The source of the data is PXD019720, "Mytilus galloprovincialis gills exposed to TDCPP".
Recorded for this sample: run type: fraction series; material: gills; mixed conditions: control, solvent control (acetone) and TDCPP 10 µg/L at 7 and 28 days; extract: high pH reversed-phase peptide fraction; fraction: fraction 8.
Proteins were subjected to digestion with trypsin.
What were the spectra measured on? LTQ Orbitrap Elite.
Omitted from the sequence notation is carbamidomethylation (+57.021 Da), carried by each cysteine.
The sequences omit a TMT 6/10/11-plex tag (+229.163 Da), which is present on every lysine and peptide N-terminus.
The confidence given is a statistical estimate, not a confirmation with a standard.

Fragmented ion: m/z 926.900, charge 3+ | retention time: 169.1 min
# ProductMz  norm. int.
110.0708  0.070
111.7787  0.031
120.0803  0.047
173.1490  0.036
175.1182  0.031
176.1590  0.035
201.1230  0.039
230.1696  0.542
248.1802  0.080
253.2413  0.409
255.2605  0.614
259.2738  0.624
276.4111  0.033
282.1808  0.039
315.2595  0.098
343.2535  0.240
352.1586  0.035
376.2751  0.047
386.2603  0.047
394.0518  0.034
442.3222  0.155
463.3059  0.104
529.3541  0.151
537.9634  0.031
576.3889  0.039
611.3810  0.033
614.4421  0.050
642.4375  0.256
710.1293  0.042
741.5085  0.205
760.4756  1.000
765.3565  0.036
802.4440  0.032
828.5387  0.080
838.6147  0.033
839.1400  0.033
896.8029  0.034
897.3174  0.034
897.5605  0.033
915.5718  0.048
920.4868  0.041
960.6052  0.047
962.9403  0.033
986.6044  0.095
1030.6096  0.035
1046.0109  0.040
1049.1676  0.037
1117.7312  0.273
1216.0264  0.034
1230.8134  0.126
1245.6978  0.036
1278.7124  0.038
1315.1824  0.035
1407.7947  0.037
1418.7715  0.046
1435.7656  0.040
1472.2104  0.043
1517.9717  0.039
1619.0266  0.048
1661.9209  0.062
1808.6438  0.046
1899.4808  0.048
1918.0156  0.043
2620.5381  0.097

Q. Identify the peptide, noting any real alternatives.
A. IVSLVSSASSTSSLIKPSLSK
Confidence in the match: secure

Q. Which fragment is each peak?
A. y5 at 760.4756 | tag ion at 230.1696 | y6 at 1117.7312 | b4 at 642.4375 | b1 at 343.2535 | b5 at 741.5085 | b2 at 442.3222 | b3 at 529.3541 | y7 at 1230.8134 | y2 at 463.3059 | a1 at 315.2595 | b8 at 986.6044 | b6 at 828.5387 | a4 at 614.4421 | b7 at 915.5718 | y11 at 1619.0266 | y1 at 376.2751 | b13 at 1435.7656 | y10 at 1517.9717 | y3 at 576.3889 | int(SL) at 201.1230 | a13 at 1407.7947 | b7-H2O at 897.5605

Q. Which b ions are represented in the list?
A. b1, b2, b3, b4, b5, b6, b7, b8 and b13.

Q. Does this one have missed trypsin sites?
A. No site was missed.